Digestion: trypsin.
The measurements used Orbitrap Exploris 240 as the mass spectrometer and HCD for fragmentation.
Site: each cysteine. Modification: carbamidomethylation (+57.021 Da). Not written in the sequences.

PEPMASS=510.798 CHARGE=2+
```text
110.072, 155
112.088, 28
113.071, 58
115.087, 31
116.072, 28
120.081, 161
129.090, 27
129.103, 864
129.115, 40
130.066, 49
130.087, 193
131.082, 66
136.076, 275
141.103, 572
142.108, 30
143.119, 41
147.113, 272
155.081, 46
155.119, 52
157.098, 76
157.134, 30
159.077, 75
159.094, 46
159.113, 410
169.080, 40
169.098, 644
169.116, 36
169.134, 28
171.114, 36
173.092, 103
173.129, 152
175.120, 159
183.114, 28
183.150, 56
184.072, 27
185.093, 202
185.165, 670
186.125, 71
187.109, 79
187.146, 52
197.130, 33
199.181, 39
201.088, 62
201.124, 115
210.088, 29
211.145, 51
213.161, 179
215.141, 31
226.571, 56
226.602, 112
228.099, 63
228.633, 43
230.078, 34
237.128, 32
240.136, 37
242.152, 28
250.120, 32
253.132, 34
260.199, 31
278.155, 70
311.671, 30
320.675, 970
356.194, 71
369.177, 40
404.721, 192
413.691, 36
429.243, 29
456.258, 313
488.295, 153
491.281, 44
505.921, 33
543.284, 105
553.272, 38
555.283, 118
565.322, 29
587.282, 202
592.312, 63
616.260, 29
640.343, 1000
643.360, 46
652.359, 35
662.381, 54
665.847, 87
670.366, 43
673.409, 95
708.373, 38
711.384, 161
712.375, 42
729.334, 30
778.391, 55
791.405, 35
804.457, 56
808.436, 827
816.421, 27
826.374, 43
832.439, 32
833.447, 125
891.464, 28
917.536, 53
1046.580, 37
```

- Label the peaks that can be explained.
  175.12 y1 +R
456.26 y4 +PSP
543.28 y5 +S
640.34 y6 +P
320.68 y6²⁺
711.38 y7 +A
356.19 y7²⁺
808.44 y8 +P
404.72 y8²⁺
213.16 b2 +VI
662.38 b7
311.67 y6-H2O²⁺
791.41 y8-NH3
185.17 a2
369.18 internal PSPS
112.09 Imm-R-NH3
129.12 Imm-R

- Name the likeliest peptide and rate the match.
  VIPAPSPSPR (confidence 0.99)

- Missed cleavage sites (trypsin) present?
  No missed sites.

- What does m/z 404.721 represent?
  m/z 404.721 corresponds to y8²⁺, i.e. the last 8 residues (PAPSPSPR), charge 2+.

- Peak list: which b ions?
  b2 and b7.

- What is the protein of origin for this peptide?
  Carbon catabolite repressor protein 4 homolog 1 (CCR4-1, Q8W0Z9), residues 213 to 222; it is shared, with other genes numbering 1.